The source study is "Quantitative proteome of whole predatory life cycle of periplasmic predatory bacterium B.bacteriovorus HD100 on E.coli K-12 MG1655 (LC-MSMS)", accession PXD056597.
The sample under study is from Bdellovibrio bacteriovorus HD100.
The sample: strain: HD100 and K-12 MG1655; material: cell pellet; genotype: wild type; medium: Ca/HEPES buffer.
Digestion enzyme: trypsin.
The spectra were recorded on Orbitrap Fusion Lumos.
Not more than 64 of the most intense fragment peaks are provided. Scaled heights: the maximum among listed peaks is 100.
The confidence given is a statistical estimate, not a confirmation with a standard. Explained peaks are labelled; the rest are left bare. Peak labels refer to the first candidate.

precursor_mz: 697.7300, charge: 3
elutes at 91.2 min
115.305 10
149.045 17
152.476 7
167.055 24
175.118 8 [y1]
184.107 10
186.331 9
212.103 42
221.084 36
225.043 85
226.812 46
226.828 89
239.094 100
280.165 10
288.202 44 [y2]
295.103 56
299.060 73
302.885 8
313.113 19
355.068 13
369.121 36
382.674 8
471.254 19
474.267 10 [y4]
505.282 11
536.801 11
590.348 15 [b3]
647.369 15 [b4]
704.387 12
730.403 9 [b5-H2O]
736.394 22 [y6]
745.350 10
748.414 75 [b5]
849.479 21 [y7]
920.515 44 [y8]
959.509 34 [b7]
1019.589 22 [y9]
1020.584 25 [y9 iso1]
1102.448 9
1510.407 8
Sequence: (tmtpro)-LGDGTPNIVALYVADLR (0.99)
Molecular formula: C88[13C]7H156N22[15N]2O28 | Precursor error: -0.7 ppm | Matched intensity: 31% | Taxon: Bdellovibrio bacteriovorus | Measured neutral mass: 2090.168 Da